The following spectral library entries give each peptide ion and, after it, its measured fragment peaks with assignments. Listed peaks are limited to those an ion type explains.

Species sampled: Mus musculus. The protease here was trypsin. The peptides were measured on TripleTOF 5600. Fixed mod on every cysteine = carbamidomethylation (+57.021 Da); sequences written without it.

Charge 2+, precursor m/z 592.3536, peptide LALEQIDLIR
> 157.14=38 [a2]
> 175.12=48 [y1]
> 185.13=48 [b2]
> 271.17=22 [y2-17]
> 288.20=30 [y2]
> 314.17=15 [int(ALE)]
> 371.19=15 [int(LEQ)]
> 401.28=59 [y3]
> 486.22=15 [int(EQID)]
> 516.30=34 [y4]
> 612.36=11 [y5-17]
> 629.40=67 [y5]
> 739.44=12 [y6-18]
> 757.45=100 [y6]
> 868.49=39 [y7-18]
> 999.59=97 [y8]
> 1070.64=46 [y9]
Assignment confidence: firm